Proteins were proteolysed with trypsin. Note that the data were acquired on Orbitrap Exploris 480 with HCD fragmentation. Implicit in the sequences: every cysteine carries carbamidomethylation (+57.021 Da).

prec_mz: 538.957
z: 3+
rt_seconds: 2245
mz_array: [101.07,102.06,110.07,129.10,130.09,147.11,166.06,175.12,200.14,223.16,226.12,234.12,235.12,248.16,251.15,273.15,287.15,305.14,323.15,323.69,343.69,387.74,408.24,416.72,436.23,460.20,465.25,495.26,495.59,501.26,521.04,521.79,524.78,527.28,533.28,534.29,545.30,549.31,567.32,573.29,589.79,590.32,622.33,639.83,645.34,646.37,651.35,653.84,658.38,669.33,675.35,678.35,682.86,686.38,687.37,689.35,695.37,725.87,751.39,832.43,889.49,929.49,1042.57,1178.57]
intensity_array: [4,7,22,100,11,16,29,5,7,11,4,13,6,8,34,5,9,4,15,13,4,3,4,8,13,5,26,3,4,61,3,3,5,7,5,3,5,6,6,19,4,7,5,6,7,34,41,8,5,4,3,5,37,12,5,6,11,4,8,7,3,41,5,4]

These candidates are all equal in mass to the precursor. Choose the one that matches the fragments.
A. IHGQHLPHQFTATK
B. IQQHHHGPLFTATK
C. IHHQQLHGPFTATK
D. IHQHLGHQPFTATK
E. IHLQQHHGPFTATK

A (IHGQHLPHQFTATK).

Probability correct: 99%
Peak identities: 129.10 y1-H2O, 501.26 y13+++, 929.49 y8, 682.86 y12++, 251.15 b2, 465.25 y8++, 110.07 immonium H, 573.29 b5, 147.11 y1, 323.15 internal HGQ, 436.23 b4, 686.38 b6, 130.09 y1-NH3, 223.16 a2, 695.37 y6, 287.15 b5++, 751.39 y13++, 416.72 y7++, 248.16 y2, 645.34 y11-H2O++, 590.32 y10++, 832.43 y7, 567.32 y5, 235.12 internal PH, 639.83 b11-H2O++, 545.30 a5, 678.35 y6-NH3, 460.20 internal HGQH, 1042.57 y9, 524.78 b9++, 658.38 a6, 533.28 prec-NH3+++, 343.69 b6++, 408.24 a4, 725.87 b13-H2O++, 101.07 immonium Q, 521.79 y9++, 675.35 b12-H2O++